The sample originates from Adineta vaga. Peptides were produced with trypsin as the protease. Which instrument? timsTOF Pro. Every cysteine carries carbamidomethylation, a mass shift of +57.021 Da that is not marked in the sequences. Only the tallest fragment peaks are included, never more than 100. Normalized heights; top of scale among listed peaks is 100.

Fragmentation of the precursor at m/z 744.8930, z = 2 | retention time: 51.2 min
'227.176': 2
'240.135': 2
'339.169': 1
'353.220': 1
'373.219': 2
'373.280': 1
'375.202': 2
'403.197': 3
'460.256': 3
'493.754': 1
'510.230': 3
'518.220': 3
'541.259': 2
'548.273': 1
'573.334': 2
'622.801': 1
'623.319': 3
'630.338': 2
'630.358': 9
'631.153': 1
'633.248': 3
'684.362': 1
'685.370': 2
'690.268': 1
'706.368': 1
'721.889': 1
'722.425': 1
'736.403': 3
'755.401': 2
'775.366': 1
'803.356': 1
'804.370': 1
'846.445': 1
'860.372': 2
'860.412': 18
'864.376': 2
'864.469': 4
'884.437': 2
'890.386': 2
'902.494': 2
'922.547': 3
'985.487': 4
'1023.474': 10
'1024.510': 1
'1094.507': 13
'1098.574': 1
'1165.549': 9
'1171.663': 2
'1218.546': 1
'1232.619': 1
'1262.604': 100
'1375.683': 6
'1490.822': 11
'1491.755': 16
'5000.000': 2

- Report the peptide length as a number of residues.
  It has 14 residues.

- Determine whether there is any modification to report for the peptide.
  No, none to report.

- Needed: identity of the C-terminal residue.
  Arginine, R.

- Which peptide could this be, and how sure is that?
  LIPAAYDDGISTPR
P(correct): 99%

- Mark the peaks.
  227.176 is b2 | 240.135 is int(PAA) | 353.220 is int(IPAA) | 373.219 is y3 | 403.197 is int(PAAY) | 460.256 is y4 | 573.334 is y5 | 622.801 is y12-H2O++ | 630.358 is y6 | 633.248 is int(PAAYDD) | 860.412 is y8 | 1023.474 is y9 | 1094.507 is y10 | 1165.549 is y11 | 1262.604 is y12 | 1375.683 is y13

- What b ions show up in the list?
  b2.

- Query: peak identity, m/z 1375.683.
  m/z 1375.683 is identified as y13, representing the last 13 residues (IPAAYDDGISTPR), charge 1+.